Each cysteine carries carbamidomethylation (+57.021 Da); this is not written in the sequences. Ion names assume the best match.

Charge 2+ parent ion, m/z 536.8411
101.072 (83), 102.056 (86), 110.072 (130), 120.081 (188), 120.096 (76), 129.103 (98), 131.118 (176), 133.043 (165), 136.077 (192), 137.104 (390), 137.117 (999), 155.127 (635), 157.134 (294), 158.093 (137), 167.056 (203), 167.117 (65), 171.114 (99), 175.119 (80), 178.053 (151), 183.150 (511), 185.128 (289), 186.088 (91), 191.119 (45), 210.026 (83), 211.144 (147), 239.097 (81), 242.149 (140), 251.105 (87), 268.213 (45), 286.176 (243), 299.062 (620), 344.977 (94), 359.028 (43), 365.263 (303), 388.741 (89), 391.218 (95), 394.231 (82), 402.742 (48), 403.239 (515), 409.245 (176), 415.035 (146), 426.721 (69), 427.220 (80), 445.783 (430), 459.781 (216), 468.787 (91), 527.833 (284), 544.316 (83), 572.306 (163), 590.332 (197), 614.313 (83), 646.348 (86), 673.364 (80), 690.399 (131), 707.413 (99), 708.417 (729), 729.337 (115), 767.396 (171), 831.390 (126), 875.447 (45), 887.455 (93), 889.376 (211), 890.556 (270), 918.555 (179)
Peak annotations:
155.127  y(1) +K[+8.0142]
268.213  y(2) +I
365.263  y(3) +P
409.245  b(3) +R[+10.0083]LE
572.306  b(4) +Y
708.417  b(5) +K[+8.0142]
403.239  b(6)²⁺ +P
918.555  b(7) +I
459.781  b(7)²⁺
137.117  y(1)-H2O
394.231  b(6)-H2O²⁺
544.316  a(4)
890.556  a(7)
527.833  prec-H2O²⁺
102.056  immonium E
136.077  immonium Y
Suggested sequence: R[+10.0083]LEYK[+8.0142]PIK[+8.0142] (confidence 0.99)
PTMs: a heavy SILAC label on R1, a heavy SILAC label on K5 and a heavy SILAC label on K8; Molecular formula: C31[13C]18H83N5[15N]8O12; Share of listed intensity explained: 40%; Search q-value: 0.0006; Observed mass: 1071.668 Da

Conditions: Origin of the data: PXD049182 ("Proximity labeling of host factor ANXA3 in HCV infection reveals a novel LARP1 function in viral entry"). Sample conditions: organism: Homo sapiens; hepatitis C virus; strain: Huh7.5; material: cell lysate streptavidin pull-down; extract: biotinylated proteins, streptavidin enrichment, in-gel trypsin digest. Proteins were digested with trypsin. Fragment spectra were generated by HCD and measured on Q Exactive.